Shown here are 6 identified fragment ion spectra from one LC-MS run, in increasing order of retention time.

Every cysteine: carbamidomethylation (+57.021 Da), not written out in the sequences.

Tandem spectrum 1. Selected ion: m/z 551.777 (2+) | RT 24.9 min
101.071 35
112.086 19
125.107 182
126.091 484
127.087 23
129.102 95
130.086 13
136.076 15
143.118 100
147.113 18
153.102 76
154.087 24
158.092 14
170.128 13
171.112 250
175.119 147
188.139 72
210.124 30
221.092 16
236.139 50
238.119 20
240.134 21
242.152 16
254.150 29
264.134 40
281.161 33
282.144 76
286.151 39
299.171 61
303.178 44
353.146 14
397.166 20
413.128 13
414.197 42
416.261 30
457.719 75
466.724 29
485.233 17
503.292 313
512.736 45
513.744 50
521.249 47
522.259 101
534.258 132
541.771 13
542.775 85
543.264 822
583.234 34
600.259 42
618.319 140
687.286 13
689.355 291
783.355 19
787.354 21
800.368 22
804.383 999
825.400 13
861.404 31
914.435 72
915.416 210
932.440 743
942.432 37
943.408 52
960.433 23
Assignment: (+42.01)-KQDADSLQR (confidence 0.99)
Formula: C44H75N15O18; Backbone bonds with an ion: 8 of 8; From protein: Farnesyl pyrophosphate synthase (FDPS, P14324)
Peak identities:
101.071 35 Imm-Q
112.086 19 Imm-R-NH3
125.107 182 unknown
126.091 484 unknown
127.087 23 unknown
129.102 95 unknown
130.086 13 unknown
136.076 15 unknown
143.118 100 a1
147.113 18 unknown
153.102 76 unknown
154.087 24 unknown
158.092 14 y1-NH3
170.128 13 unknown
171.112 250 b1
175.119 147 y1
188.139 72 unknown
210.124 30 unknown
221.092 16 unknown
236.139 50 unknown
238.119 20 unknown
240.134 21 unknown
242.152 16 unknown
254.150 29 unknown
264.134 40 unknown
281.161 33 b2-H2O
282.144 76 b2-NH3
286.151 39 y2-NH3
299.171 61 b2
303.178 44 y2
353.146 14 unknown
397.166 20 b3-NH3
413.128 13 unknown
414.197 42 b3
416.261 30 y3
457.719 75 y8-H2O++
466.724 29 y8++
485.233 17 b4
503.292 313 y4
512.736 45 unknown
513.744 50 unknown
521.249 47 unknown
522.259 101 unknown
534.258 132 unknown
541.771 13 unknown
542.775 85 parent-H2O++
543.264 822 parent-NH3++
583.234 34 b5-NH3
600.259 42 b5
618.319 140 y5
687.286 13 b6
689.355 291 y6
783.355 19 b7-NH3
787.354 21 y7-NH3
800.368 22 unknown
804.383 999 y7
825.400 13 unknown
861.404 31 unknown
914.435 72 y8-H2O
915.416 210 y8-NH3
932.440 743 y8
942.432 37 unknown
943.408 52 unknown
960.433 23 unknown

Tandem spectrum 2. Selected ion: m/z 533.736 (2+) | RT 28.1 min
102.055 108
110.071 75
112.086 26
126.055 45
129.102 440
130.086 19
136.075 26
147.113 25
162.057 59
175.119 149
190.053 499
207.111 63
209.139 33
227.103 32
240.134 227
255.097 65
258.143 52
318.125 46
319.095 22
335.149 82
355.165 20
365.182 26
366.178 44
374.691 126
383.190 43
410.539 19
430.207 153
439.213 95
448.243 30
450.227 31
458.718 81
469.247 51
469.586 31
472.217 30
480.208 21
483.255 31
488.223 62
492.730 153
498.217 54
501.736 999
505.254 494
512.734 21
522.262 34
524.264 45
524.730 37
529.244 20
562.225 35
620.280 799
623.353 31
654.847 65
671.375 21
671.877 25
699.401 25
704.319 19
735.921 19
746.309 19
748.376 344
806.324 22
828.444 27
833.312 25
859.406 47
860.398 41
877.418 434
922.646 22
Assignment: (+42.01)-M(+15.99)EKDGLCR (confidence 0.99)
Formula: C41H71N13O16S2; Backbone bonds with an ion: 6 of 7; From protein: Cyclin-dependent kinase 6 (CDK6, Q00534)
Peak identities:
102.055 108 Imm-E
110.071 75 unknown
112.086 26 Imm-R-NH3
126.055 45 unknown
129.102 440 unknown
130.086 19 unknown
136.075 26 unknown
147.113 25 unknown
162.057 59 a1
175.119 149 y1
190.053 499 b1
207.111 63 unknown
209.139 33 unknown
227.103 32 unknown
240.134 227 internal EK-H2O
255.097 65 b2-CH4SO
258.143 52 internal EK
318.125 46 y2-NH3
319.095 22 b2
335.149 82 y2
355.165 20 unknown
365.182 26 unknown
366.178 44 y6-NH3++
374.691 126 y6++
383.190 43 b3-CH4SO
410.539 19 unknown
430.207 153 y7-H2O++
439.213 95 y7++
448.243 30 unknown
450.227 31 unknown
458.718 81 unknown
469.247 51 unknown
469.586 31 unknown
472.217 30 unknown
480.208 21 unknown
483.255 31 unknown
488.223 62 y4-NH3
492.730 153 unknown
498.217 54 b4-CH4SO
501.736 999 parent-CH4SO++
505.254 494 y4
512.734 21 unknown
522.262 34 unknown
524.264 45 unknown
524.730 37 parent-H2O++
529.244 20 unknown
562.225 35 unknown
620.280 799 y5
623.353 31 unknown
654.847 65 unknown
671.375 21 unknown
671.877 25 unknown
699.401 25 unknown
704.319 19 unknown
735.921 19 unknown
746.309 19 unknown
748.376 344 y6
806.324 22 unknown
828.444 27 unknown
833.312 25 unknown
859.406 47 y7-H2O
860.398 41 y7-NH3
877.418 434 y7
922.646 22 unknown

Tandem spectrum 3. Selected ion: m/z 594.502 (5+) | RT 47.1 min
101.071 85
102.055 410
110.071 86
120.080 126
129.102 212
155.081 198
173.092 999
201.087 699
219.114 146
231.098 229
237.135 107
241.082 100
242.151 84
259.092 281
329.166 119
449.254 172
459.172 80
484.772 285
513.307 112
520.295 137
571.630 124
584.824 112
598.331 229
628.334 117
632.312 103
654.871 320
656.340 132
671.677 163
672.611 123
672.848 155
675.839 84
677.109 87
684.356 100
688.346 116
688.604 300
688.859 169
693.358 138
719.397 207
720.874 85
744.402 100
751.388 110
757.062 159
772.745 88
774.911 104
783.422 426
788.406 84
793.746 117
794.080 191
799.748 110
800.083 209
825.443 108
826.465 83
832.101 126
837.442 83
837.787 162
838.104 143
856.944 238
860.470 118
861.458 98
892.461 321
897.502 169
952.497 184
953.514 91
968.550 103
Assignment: AEEEIQKQTQAM(+15.99)QELHRVELEREK (confidence 0.90)
Formula: C123H206N38O45S; Backbone bonds with an ion: 11 of 23; From protein: GTPase IMAP family member 4 (GIMAP4, Q9NUV9)
Peak identities:
101.071 85 Imm-Q
102.055 410 Imm-E
110.071 86 Imm-H
120.080 126 unknown
129.102 212 y1-H2O
155.081 198 unknown
173.092 999 a2
201.087 699 b2
219.114 146 unknown
231.098 229 unknown
237.135 107 unknown
241.082 100 unknown
242.151 84 unknown
259.092 281 unknown
329.166 119 unknown
449.254 172 unknown
459.172 80 b4
484.772 285 unknown
513.307 112 unknown
520.295 137 unknown
571.630 124 y13+++
584.824 112 unknown
598.331 229 y9++
628.334 117 unknown
632.312 103 unknown
654.871 320 y10++
656.340 132 unknown
671.677 163 y16+++
672.611 123 unknown
672.848 155 unknown
675.839 84 unknown
677.109 87 unknown
684.356 100 unknown
688.346 116 unknown
688.604 300 unknown
688.859 169 unknown
693.358 138 unknown
719.397 207 y11++
720.874 85 unknown
744.402 100 unknown
751.388 110 unknown
757.062 159 y18+++
772.745 88 unknown
774.911 104 y12-NH3++
783.422 426 y12++
788.406 84 unknown
793.746 117 unknown
794.080 191 unknown
799.748 110 y19+++
800.083 209 y19+++ M+1
825.443 108 unknown
826.465 83 unknown
832.101 126 unknown
837.442 83 y20+++
837.787 162 unknown
838.104 143 unknown
856.944 238 y13++
860.470 118 unknown
861.458 98 unknown
892.461 321 y14++
897.502 169 unknown
952.497 184 unknown
953.514 91 unknown
968.550 103 unknown

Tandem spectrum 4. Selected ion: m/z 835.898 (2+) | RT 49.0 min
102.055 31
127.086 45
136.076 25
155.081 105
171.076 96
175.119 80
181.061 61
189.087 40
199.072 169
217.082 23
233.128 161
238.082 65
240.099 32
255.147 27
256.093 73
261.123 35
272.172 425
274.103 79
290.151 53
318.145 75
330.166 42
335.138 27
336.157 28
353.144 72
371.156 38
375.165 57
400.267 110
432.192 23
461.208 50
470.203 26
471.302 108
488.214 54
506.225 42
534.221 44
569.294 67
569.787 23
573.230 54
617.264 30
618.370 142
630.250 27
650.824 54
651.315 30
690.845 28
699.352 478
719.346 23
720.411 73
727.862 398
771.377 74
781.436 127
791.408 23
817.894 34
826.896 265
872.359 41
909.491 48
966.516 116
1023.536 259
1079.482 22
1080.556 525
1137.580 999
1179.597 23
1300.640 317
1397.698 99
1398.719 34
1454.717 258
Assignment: (+42.01)-SSGPYGGGGQYFAKPR (confidence 0.99)
Formula: C75H107N21O23; Backbone bonds with an ion: 15 of 15; From protein: Heterogeneous nuclear ribonucleoprotein A1 (HNRNPA1, P09651)
Peak identities:
102.055 31 a1
127.086 45 internal GP-CO
136.076 25 Imm-Y
155.081 105 internal GP
171.076 96 unknown
175.119 80 y1
181.061 61 unknown
189.087 40 a2
199.072 169 b2-H2O
217.082 23 b2
233.128 161 internal PY-CO
238.082 65 unknown
240.099 32 unknown
255.147 27 y2-NH3
256.093 73 b3-H2O
261.123 35 internal PY
272.172 425 y2
274.103 79 b3
290.151 53 unknown
318.145 75 internal GPY
330.166 42 unknown
335.138 27 internal YGGG
336.157 28 unknown
353.144 72 b4-H2O
371.156 38 b4
375.165 57 internal GPYG
400.267 110 y3
432.192 23 unknown
461.208 50 unknown
470.203 26 unknown
471.302 108 y4
488.214 54 unknown
506.225 42 a5
534.221 44 b5
569.294 67 y11++
569.787 23 unknown
573.230 54 b6-H2O
617.264 30 unknown
618.370 142 y5
630.250 27 b7-H2O
650.824 54 y12++
651.315 30 unknown
690.845 28 y13-NH3++
699.352 478 y13++
719.346 23 y14-NH3++
720.411 73 unknown
727.862 398 y14++
771.377 74 y15++
781.436 127 y6
791.408 23 unknown
817.894 34 unknown
826.896 265 parent-H2O++
872.359 41 b10-H2O
909.491 48 y7
966.516 116 y8
1023.536 259 y9
1079.482 22 unknown
1080.556 525 y10
1137.580 999 y11
1179.597 23 unknown
1300.640 317 y12
1397.698 99 y13
1398.719 34 unknown
1454.717 258 y14

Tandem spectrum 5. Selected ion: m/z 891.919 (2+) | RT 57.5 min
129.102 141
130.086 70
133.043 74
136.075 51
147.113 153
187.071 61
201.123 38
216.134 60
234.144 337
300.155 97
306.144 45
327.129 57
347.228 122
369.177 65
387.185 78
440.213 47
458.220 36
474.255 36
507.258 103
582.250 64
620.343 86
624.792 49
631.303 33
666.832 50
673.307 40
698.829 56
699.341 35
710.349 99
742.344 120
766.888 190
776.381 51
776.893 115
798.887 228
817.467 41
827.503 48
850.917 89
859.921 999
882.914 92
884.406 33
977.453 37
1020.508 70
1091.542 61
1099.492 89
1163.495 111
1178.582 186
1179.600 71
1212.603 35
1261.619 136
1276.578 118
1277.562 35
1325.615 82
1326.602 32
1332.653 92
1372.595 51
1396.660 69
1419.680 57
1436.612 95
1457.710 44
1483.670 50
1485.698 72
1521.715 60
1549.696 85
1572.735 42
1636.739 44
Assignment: ADLSAM(+15.99)SAERDLCLSK (confidence 0.99)
Formula: C71H123N21O28S2; Backbone bonds with an ion: 12 of 15; From protein: Serpin B9 (SERPINB9, P50453)
Peak identities:
129.102 141 y1-H2O
130.086 70 y1-NH3
133.043 74 Imm-C(cam)
136.075 51 unknown
147.113 153 y1
187.071 61 b2
201.123 38 internal LS
216.134 60 y2-H2O
234.144 337 y2
300.155 97 b3
306.144 45 unknown
327.129 57 unknown
347.228 122 y3
369.177 65 b4-H2O
387.185 78 b4
440.213 47 b5-H2O
458.220 36 b5
474.255 36 unknown
507.258 103 y4
582.250 64 b11++
620.343 86 y5
624.792 49 unknown
631.303 33 unknown
666.832 50 y12-CH4SO++
673.307 40 unknown
698.829 56 y12++
699.341 35 unknown
710.349 99 y13-CH4SO++
742.344 120 y13++
766.888 190 y14-CH4SO++
776.381 51 unknown
776.893 115 unknown
798.887 228 y14++
817.467 41 unknown
827.503 48 unknown
850.917 89 unknown
859.921 999 parent-CH4SO++
882.914 92 parent-H2O++
884.406 33 unknown
977.453 37 unknown
1020.508 70 y8
1091.542 61 y9
1099.492 89 b11-CH4SO
1163.495 111 b11
1178.582 186 y10
1179.600 71 unknown
1212.603 35 unknown
1261.619 136 y11-CH4SO
1276.578 118 b12
1277.562 35 unknown
1325.615 82 y11
1326.602 32 unknown
1332.653 92 y12-CH4SO
1372.595 51 unknown
1396.660 69 y12
1419.680 57 y13-CH4SO
1436.612 95 b13
1457.710 44 unknown
1483.670 50 y13
1485.698 72 b14-CH4SO
1521.715 60 unknown
1549.696 85 b14
1572.735 42 b15-CH4SO
1636.739 44 b15

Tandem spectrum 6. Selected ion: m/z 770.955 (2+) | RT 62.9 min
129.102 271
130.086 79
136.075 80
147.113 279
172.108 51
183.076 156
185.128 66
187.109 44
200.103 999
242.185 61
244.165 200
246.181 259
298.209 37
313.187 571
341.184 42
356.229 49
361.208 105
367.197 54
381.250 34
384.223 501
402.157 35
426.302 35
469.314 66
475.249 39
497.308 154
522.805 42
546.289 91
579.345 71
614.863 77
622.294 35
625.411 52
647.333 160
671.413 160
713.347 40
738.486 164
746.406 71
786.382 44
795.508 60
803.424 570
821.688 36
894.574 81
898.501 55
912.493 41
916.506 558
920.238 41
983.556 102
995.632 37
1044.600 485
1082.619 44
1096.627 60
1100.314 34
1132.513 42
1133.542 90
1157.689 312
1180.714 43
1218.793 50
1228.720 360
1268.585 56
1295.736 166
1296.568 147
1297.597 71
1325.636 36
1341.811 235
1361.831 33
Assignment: AQIALKLGVTANDVK (confidence 0.99)
Formula: C68H121N19O21; Backbone bonds with an ion: 13 of 14; From protein: Malate dehydrogenase, cytoplasmic (MDH1, P40925)
Peak identities:
129.102 271 y1-H2O
130.086 79 y1-NH3
136.075 80 unknown
147.113 279 y1
172.108 51 a2
183.076 156 b2-NH3
185.128 66 internal IA
187.109 44 unknown
200.103 999 b2
242.185 61 internal LK
244.165 200 unknown
246.181 259 y2
298.209 37 unknown
313.187 571 b3
341.184 42 unknown
356.229 49 a4
361.208 105 y3
367.197 54 b4-NH3
381.250 34 unknown
384.223 501 b4
402.157 35 unknown
426.302 35 unknown
469.314 66 a5
475.249 39 y4
497.308 154 b5
522.805 42 y10++
546.289 91 y5
579.345 71 y11++
614.863 77 y12++
622.294 35 unknown
625.411 52 b6
647.333 160 y6
671.413 160 y13++
713.347 40 unknown
738.486 164 b7
746.406 71 y7
786.382 44 unknown
795.508 60 b8
803.424 570 y8
821.688 36 unknown
894.574 81 b9
898.501 55 y9-H2O
912.493 41 unknown
916.506 558 y9
920.238 41 unknown
983.556 102 unknown
995.632 37 b10
1044.600 485 y10
1082.619 44 unknown
1096.627 60 unknown
1100.314 34 unknown
1132.513 42 unknown
1133.542 90 unknown
1157.689 312 y11
1180.714 43 b12
1218.793 50 unknown
1228.720 360 y12
1268.585 56 unknown
1295.736 166 b13
1296.568 147 unknown
1297.597 71 unknown
1325.636 36 unknown
1341.811 235 y13
1361.831 33 unknown

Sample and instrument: The sample material stems from Homo sapiens. Enzyme used for proteolysis: trypsin. Ion dissociation was performed by HCD.